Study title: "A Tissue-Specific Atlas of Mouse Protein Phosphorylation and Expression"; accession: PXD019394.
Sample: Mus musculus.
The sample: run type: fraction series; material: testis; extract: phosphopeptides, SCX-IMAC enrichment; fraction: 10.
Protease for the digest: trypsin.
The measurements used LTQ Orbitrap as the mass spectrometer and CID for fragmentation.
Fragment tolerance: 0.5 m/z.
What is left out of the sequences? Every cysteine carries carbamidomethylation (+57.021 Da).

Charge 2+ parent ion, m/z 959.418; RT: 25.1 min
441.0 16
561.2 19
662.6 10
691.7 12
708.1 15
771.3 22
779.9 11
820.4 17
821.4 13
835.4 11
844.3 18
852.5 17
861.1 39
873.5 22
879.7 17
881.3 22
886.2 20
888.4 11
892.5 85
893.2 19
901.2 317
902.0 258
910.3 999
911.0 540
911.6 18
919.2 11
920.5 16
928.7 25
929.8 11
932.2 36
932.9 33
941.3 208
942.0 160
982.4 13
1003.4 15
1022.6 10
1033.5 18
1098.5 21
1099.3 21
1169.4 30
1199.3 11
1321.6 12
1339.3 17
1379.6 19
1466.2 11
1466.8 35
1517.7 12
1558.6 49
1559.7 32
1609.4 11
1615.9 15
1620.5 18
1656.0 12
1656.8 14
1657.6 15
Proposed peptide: RQS(+79.97)SGSTTNVASTPSDSR
How sure: toss-up, 50%
Also possible: RQSS(+79.97)GSTTNVASTPSDSR (long shot, 35%); RQSSGS(+79.97)TTNVASTPSDSR (long shot, 10%)
From protein: CLIP-associating protein 1 (Clasp1, A0A087WQ31)
Protein positions: 652-669
Neutral mass: 1916.821 Da
Peak labels for the first candidate:
  910.3 precursor-H3PO4^2
  901.2 b9-H3PO4
  1558.6 b16-H3PO4
  1559.7 b16-H3PO4+i
  1169.4 b11
  771.3 b15^2
  881.3 y17^2
  1098.5 b10
  561.2 y5